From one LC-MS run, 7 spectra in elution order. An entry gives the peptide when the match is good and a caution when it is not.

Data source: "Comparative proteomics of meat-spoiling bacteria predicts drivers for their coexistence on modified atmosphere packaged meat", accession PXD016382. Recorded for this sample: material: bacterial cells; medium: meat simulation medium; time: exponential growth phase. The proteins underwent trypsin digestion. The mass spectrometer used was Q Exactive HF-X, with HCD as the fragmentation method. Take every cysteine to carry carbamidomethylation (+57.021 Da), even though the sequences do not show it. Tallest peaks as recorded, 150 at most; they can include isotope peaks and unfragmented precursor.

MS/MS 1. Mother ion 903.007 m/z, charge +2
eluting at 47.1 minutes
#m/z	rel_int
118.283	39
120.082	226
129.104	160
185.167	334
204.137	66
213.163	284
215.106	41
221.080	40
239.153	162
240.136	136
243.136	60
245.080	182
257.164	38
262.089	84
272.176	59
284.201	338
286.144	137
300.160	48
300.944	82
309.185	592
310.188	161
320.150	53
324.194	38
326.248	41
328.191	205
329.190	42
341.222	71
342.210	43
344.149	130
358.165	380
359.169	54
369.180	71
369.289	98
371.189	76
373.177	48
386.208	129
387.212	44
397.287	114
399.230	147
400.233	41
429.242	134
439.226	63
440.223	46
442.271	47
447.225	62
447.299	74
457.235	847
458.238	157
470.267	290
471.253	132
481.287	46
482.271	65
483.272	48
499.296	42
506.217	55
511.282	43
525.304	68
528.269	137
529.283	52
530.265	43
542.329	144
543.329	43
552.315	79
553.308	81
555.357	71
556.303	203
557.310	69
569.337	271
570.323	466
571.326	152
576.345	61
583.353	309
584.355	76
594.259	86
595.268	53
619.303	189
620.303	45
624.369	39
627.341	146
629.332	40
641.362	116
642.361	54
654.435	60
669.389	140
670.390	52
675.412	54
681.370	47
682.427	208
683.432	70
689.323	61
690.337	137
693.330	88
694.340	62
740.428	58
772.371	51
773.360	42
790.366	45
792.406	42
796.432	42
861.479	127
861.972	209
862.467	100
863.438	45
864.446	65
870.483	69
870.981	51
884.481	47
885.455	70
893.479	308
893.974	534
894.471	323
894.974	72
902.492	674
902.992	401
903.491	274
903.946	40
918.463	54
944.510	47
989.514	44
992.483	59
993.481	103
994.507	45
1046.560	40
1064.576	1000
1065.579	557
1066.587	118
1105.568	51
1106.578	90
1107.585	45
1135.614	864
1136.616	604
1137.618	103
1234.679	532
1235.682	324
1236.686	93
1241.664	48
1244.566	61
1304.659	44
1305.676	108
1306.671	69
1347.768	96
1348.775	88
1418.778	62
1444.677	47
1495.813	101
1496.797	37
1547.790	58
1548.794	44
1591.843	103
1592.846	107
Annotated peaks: 447.299 is y4 | 576.345 is y5 +E | 675.412 is y6 +V | 1064.576 is y9 +PYE | 1135.614 is y10 +A | 1234.679 is y11 +V | 1347.768 is y12 +L | 1591.843 is y14 +DE | 796.432 is y14^2 | 213.163 is b2 +IV | 328.191 is b3 +D | 457.235 is b4 +E | 570.323 is b5 +L | 669.389 is b6 +V | 740.428 is b7 +A | 129.104 is y1-H2O | 1046.560 is y9-H2O | 439.226 is b4-H2O | 552.315 is b5-H2O | 185.167 is a2 | 429.242 is a4 | 542.329 is a5 | 215.106 is int VD | 243.136 is int EL | 245.080 is int DE | 284.201 is int LVA | 300.160 is int VEA | 344.149 is int VDE | 358.165 is int DEL | 689.323 is int PYEVEA | 359.169 is int DEL 13C | 458.238 is b4 13C | 543.329 is a5 13C | 571.326 is b5 13C | 670.390 is b6 13C | 1065.579 is y9 13C | 1066.587 is y9 13C2 | 1136.616 is y10 13C | 1137.618 is y10 13C2 | 1235.682 is y11 13C | 1236.686 is y11 13C2 | 1348.775 is y12 13C | 1592.846 is y14 13C
Call: IVDELVAPYEVEATKK via the M+1 peak
Est. probability: 99%
Modifications: none
Taxon: Carnobacterium maltaromaticum

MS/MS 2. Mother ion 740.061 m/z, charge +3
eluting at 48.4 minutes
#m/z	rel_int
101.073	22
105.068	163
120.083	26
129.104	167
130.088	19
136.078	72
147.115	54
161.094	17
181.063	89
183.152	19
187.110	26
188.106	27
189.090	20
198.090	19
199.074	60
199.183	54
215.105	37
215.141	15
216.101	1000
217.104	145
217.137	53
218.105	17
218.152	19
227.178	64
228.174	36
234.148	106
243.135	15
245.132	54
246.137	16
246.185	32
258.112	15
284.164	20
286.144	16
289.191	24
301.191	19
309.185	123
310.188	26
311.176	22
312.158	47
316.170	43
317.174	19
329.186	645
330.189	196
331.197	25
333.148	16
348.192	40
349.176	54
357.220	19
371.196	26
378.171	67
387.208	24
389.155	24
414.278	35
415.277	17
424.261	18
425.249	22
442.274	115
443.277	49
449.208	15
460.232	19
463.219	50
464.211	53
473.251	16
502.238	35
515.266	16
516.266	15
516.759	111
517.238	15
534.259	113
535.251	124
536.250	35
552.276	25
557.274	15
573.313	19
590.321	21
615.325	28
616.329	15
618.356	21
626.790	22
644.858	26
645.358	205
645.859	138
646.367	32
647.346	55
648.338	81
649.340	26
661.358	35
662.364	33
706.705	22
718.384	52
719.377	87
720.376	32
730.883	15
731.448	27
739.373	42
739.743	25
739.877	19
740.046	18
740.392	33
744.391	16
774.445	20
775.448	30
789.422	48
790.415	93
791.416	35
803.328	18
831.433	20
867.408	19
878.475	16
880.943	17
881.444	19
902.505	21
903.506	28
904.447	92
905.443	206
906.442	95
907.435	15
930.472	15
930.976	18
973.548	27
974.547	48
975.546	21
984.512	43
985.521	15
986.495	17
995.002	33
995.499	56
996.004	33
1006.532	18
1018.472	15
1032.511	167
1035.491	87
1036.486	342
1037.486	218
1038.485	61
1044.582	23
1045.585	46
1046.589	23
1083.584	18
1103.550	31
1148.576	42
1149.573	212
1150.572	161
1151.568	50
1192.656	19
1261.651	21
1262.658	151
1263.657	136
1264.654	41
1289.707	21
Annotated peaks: 147.115 is y1 +K | 218.152 is y2 +A | 289.191 is y3 +A | 618.356 is y6 +DTL | 731.448 is y7 +I | 878.475 is y8 +M[Oxidation] | 1006.532 is y9 +Q | 995.499 is y18^2 | 228.174 is b2 +KV | 984.512 is b9 | 1083.584 is b10 +V | 129.104 is y1-H2O | 130.088 is y1-NH3 | 357.220 is y7-H2O^2 | 986.495 is y18-H2O^2 | 661.358 is b12-H2O^2 | 101.073 is imm(Q) | 985.521 is b9 13C | 996.004 is y18^2 13C
Call: KVAVVEENDVQQM[Oxidation]IDTLAAK via the M+1 peak
Est. probability: 50%
Not ruled out: KVAVVEENDVQ[Deamidated]QM[Oxidation]IDTLAAK - 10%; none of these - 40%
Either deamidation, or the instrument picked a heavier isotope.

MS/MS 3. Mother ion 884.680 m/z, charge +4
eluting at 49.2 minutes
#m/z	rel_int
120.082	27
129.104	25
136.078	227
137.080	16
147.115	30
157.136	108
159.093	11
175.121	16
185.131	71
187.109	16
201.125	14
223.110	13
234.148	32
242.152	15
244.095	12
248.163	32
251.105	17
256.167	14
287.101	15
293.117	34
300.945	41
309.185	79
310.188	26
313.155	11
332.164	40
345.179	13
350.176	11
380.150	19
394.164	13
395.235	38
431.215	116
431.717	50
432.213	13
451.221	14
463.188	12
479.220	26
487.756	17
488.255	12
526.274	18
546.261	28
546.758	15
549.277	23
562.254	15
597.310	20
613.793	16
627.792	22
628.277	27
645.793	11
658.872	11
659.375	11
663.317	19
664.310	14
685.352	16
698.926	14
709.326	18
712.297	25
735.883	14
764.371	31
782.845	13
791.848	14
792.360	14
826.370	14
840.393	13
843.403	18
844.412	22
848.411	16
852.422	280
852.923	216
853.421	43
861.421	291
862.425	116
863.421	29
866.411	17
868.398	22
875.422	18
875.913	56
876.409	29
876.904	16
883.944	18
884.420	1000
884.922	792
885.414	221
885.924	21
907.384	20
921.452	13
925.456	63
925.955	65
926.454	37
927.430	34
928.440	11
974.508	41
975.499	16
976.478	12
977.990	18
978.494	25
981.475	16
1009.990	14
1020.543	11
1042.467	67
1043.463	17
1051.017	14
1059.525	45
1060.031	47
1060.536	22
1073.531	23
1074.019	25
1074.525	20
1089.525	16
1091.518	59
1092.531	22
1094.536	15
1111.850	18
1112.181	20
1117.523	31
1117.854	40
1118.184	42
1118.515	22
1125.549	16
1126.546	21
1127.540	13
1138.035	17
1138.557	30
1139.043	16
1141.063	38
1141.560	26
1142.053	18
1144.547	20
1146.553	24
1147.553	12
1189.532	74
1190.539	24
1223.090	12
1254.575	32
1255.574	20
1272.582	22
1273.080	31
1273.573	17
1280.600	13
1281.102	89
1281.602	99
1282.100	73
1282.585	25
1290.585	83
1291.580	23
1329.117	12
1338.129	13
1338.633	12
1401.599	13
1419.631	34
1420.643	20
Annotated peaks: 147.115 is y1 +K | 234.148 is y2 +S | 549.277 is y4 +WE | 663.317 is y5 +N | 332.164 is y5^2 | 764.371 is y6 +T | 861.421 is y7 +P | 431.215 is y7^2 | 974.508 is y8 +L | 487.756 is y8^2 | 1089.525 is y9 +D | 1146.553 is y10 +G | 843.403 is y15^2 | 921.452 is y16^2 +R | 977.990 is y17^2 +L | 1059.525 is y18^2 +Y | 1141.063 is y19^2 +Y | 1117.523 is y28^3 | 185.131 is b2 +AL | 256.167 is b3 +A | 685.352 is b7 | 848.411 is b8 +Y | 976.478 is b9 +Q | 1091.518 is b10 +D | 546.261 is b10^2 | 1254.575 is b11 +Y | 627.792 is b11^2 | 709.326 is b12^2 +Y | 925.456 is b15^2 +YLR | 1073.531 is b18^2 +PAQ | 1138.035 is b19^2 +E | 1281.102 is b22^2 +NGD | 129.104 is y1-H2O | 345.179 is y3-H2O | 1051.017 is y18-NH3^2 | 1272.582 is b22-NH3^2 | 1329.117 is b23-NH3^2 | 157.136 is a2 | 242.152 is int LAG | 244.095 is int QD | 287.101 is int NGD | 293.117 is int EY | 313.155 is int PTN | 628.277 is int PTNWE | 136.078 is imm(Y) | 159.093 is imm(W) | 137.080 is imm(Y) 13C | 431.717 is y7^2 13C | 488.255 is y8^2 13C | 546.758 is b10^2 13C | 862.425 is y7 13C | 863.421 is y7 13C2 | 925.955 is b15^2 13C | 926.454 is b15^2 13C2 | 978.494 is y17^2 13C | 1060.031 is y18^2 13C | 1060.536 is y18^2 13C2 | 1117.854 is y28^3 13C | 1118.184 is y28^3 13C2 | 1118.515 is y28^3 13C3 | 1141.560 is y19^2 13C | 1142.053 is y19^2 13C2 | 1147.553 is y10 13C | 1255.574 is b11 13C | 1273.080 is b22-NH3^2 13C | 1273.573 is b22-NH3^2 13C2 | 1281.602 is b22^2 13C | 1282.100 is b22^2 13C2
Call: ALAGDKEYQDYYYLRPAQENGDLPTNWESK via the M+1 peak
Est. probability: 99%
Modifications: none
Taxon: Carnobacterium maltaromaticum

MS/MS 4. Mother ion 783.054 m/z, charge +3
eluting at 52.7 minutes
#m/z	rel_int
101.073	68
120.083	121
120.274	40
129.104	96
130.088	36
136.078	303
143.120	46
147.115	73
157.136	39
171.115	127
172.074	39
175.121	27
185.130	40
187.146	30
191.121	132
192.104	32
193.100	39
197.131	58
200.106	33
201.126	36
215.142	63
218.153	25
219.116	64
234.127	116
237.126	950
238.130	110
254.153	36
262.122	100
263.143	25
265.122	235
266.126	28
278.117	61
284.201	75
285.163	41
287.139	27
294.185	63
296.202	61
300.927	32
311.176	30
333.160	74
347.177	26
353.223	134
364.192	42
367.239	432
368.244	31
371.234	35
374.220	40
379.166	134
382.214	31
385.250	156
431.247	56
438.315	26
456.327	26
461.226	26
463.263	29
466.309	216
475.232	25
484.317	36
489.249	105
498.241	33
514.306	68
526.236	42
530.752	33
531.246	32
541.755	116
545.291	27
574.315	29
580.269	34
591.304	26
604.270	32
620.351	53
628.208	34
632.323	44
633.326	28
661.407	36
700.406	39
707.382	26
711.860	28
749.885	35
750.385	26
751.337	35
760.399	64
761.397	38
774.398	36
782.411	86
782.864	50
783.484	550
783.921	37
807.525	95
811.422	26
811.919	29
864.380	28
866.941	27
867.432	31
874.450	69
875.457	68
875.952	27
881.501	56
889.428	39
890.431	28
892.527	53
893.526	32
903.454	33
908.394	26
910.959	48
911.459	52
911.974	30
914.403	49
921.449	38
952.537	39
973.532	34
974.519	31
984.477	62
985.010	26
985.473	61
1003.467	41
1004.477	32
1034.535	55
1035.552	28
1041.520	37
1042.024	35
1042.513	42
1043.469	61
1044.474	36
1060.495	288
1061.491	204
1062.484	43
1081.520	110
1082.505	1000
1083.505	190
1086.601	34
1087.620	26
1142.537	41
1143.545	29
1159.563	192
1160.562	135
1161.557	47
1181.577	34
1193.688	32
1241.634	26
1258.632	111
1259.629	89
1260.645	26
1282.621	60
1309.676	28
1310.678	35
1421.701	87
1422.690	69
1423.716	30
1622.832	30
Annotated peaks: 147.115 is y1 +K | 294.185 is y2 +F | 431.247 is y3 +H | 545.291 is y4 +N | 632.323 is y5 +S | 889.428 is y7 +EQ | 1003.467 is y8 +N | 1060.495 is y9 +G | 530.752 is y9^2 | 1159.563 is y10 +V | 1258.632 is y11 +V | 1421.701 is y12 +Y | 910.959 is y16^2 | 1041.520 is y18^2 +NF | 265.122 is b2 +TY | 379.166 is b3 +N | 526.236 is b4 +F | 129.104 is y1-H2O | 130.088 is y1-NH3 | 1043.469 is y9-NH3 | 1142.537 is y10-NH3 | 237.126 is a2 | 498.241 is a4 | 287.139 is int AQS | 333.160 is int NFA | 347.177 is int FAQ | 364.192 is int SLY | 463.263 is int SLYV | 101.073 is imm(Q) | 120.083 is imm(F) | 136.078 is imm(Y) | 238.130 is a2 13C | 266.126 is b2 13C | 633.326 is y5 13C | 890.431 is y7 13C | 911.459 is y16^2 13C | 1004.477 is y8 13C | 1042.024 is y18^2 13C | 1044.474 is y9-NH3 13C | 1061.491 is y9 13C | 1143.545 is y10-NH3 13C | 1160.562 is y10 13C | 1161.557 is y10 13C2 | 1259.629 is y11 13C
Call: TYNFAQSLYVVGNEQSNHFK via the M+1 peak
Est. probability: 99%
Modifications: none
Taxon: Carnobacterium maltaromaticum

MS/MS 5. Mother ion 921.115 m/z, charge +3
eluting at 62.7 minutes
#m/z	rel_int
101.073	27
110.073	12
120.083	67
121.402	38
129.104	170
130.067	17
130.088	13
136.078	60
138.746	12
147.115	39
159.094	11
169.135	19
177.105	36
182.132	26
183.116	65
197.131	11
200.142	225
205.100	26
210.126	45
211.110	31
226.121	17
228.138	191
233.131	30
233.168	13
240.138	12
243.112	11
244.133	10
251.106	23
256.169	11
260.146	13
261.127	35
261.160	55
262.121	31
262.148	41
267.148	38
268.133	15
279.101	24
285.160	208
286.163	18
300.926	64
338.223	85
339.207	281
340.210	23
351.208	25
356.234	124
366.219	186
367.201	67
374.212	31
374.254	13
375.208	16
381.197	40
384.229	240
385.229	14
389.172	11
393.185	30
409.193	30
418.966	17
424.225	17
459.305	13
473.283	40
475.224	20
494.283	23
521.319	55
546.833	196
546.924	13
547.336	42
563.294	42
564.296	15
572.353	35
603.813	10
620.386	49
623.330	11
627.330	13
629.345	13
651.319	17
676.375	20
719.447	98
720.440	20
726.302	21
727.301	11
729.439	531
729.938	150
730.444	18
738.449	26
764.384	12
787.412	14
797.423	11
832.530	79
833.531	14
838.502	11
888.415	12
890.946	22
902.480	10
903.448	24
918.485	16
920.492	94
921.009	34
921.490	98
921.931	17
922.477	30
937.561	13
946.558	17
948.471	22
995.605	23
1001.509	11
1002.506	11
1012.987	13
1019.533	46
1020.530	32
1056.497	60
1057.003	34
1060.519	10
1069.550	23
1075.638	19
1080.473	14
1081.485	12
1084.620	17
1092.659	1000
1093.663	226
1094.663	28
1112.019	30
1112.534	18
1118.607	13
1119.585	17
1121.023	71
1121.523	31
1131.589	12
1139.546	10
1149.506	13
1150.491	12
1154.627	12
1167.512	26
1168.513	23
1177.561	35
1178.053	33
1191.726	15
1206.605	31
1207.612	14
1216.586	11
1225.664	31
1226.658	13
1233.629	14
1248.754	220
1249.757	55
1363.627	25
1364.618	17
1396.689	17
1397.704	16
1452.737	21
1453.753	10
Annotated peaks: 393.185 is y3 +MKD | 563.294 is y5 +GL | 676.375 is y6 +L | 918.485 is y8 +NQ | 1019.533 is y9 +T | 1118.607 is y10 +V | 1233.629 is y11 +D | 1396.689 is y12 +Y | 279.101 is b2 +DY | 726.302 is b5 +YFH | 1080.473 is b8 +PAW | 1167.512 is b9 +S | 1363.627 is b11 +PV | 244.133 is y2-H2O | 787.412 is y7-NH3 | 1002.506 is y9-NH3 | 1149.506 is b9-H2O | 251.106 is a2 | 101.073 is imm(Q) | 110.073 is imm(H) | 120.083 is imm(F) | 136.078 is imm(Y) | 159.094 is imm(W) | 564.296 is y5 13C | 727.301 is b5 13C | 1020.530 is y9 13C | 1081.485 is b8 13C | 1168.513 is b9 13C | 1397.704 is y12 13C
Call: DYYFHPAWSPVYDVTNQLGLMKD via the M+2 peak
Est. probability: 90%
Modifications: none
Taxon: Carnobacterium maltaromaticum

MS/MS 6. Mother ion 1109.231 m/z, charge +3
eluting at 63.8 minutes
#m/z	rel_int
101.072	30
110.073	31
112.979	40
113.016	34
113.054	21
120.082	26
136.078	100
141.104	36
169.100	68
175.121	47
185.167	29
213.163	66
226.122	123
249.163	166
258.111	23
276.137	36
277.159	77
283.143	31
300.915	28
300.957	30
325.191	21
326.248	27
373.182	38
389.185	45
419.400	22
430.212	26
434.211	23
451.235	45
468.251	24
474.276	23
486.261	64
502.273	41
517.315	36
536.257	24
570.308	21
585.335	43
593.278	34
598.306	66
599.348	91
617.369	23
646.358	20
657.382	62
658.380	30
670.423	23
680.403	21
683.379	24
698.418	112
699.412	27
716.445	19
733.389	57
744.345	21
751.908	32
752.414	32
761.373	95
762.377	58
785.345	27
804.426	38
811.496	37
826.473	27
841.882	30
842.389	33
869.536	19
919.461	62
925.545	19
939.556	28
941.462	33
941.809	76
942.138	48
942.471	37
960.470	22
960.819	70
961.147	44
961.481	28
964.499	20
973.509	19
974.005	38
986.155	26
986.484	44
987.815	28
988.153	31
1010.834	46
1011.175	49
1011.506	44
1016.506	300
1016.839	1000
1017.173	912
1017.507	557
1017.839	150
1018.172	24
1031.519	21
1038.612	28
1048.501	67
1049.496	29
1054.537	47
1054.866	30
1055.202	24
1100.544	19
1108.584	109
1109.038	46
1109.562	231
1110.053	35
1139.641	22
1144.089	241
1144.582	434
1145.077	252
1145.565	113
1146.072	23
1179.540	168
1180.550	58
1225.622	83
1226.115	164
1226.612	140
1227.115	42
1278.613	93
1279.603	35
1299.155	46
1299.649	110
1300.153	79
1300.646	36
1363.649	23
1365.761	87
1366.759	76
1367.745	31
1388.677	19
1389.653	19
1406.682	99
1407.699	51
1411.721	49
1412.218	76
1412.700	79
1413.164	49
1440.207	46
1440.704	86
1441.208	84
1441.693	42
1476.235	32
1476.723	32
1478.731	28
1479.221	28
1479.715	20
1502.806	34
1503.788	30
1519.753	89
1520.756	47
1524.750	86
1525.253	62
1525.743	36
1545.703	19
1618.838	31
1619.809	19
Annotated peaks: 175.121 is y1 +R | 617.369 is y5 | 716.445 is y6 +V | 1139.641 is y9 +YFI | 1365.761 is y11 +PE | 683.379 is y11^2 | 1502.806 is y12 +H | 751.908 is y12^2 | 973.509 is y16^2 | 1144.089 is y19^2 +PED | 1225.622 is y20^2 +Y | 1299.155 is y21^2 +F | 1411.721 is y23^2 +PQ | 1440.207 is y24^2 +G | 1016.506 is y26^3 +PA | 277.159 is b2 +YL | 502.273 is b5 +PAG | 599.348 is y5-H2O | 698.418 is y6-H2O | 699.412 is y6-NH3 | 811.496 is y7-H2O | 964.499 is y16-H2O^2 | 1388.677 is b24-H2O^2 | 249.163 is a2 | 474.276 is a5 | 101.072 is imm(Q) | 110.073 is imm(H) | 120.082 is imm(F) | 136.078 is imm(Y) | 752.414 is y12^2 13C | 974.005 is y16^2 13C | 1016.839 is y26^3 13C | 1017.173 is y26^3 13C2 | 1017.507 is y26^3 13C3 | 1144.582 is y19^2 13C | 1145.077 is y19^2 13C2 | 1226.115 is y20^2 13C | 1226.612 is y20^2 13C2 | 1227.115 is y20^2 13C3 | 1299.649 is y21^2 13C | 1300.153 is y21^2 13C2 | 1300.646 is y21^2 13C3 | 1366.759 is y11 13C | 1412.218 is y23^2 13C | 1440.704 is y24^2 13C | 1441.208 is y24^2 13C2
Call: YLPAGPQFYPEDQVTDHPEYFIVSELIR via the M+2 peak
Est. probability: 45%
Not ruled out: YLPAGPQFYPEDQ[Deamidated]VTDHPEYFIVSELIR via the M+1 peak - 45%
Either deamidation, or the instrument picked a heavier isotope.
Taxon: Carnobacterium maltaromaticum

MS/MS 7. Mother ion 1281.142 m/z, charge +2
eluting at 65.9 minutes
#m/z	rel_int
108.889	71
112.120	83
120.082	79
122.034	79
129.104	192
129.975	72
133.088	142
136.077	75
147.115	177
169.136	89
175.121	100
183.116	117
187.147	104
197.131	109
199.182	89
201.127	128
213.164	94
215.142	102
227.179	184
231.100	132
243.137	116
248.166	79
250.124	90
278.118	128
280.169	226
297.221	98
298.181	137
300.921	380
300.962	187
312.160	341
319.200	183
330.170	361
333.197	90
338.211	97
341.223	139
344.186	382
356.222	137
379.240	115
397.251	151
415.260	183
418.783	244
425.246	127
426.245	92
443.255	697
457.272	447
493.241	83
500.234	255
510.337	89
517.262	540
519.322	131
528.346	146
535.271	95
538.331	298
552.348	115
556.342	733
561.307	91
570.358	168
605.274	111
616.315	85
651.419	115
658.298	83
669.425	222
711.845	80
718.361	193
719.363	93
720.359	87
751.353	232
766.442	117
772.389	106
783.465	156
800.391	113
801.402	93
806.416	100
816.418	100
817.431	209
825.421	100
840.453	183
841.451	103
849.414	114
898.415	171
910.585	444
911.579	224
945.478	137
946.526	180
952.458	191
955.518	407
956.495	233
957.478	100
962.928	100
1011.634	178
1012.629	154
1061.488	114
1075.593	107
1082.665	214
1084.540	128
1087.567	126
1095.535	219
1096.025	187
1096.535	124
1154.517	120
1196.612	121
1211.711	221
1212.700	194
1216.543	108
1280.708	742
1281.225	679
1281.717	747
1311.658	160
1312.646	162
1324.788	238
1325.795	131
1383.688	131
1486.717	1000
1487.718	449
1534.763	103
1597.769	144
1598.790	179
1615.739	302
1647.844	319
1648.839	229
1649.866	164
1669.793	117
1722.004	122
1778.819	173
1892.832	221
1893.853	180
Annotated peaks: 147.115 is y1 +K | 333.197 is y2 +W | 535.271 is y3 +W[Oxidation] | 751.353 is y5 +SE | 898.415 is y6 +F | 1061.488 is y7 +Y | 1486.717 is y11 | 1615.739 is y12 +E | 1778.819 is y13 +Y | 1892.832 is y14 +N | 201.127 is b2 +VT | 330.170 is b3 +E | 443.255 is b4 +L | 556.342 is b5 +L | 669.425 is b6 +I | 783.465 is b7 +N | 946.526 is b8 +Y | 1075.593 is b9 +E | 129.104 is y1-H2O | 517.262 is y3-H2O | 1597.769 is y12-H2O | 183.116 is b2-H2O | 312.160 is b3-H2O | 425.246 is b4-H2O | 538.331 is b5-H2O | 651.419 is b6-H2O | 766.442 is b7-NH3 | 415.260 is a4 | 528.346 is a5 | 280.169 is int PSL-H2O | 298.181 is int PSL | 338.211 is int ELL-H2O | 341.223 is int LIN | 344.186 is int TEL | 356.222 is int ELL | 457.272 is int TELL | 120.082 is imm(F) | 136.077 is imm(Y) | 1487.718 is y11 13C
Call: VTELLINYEPSLQYFSEW[Oxidation]WK
Est. probability: 40%
Not ruled out: none of these - 60%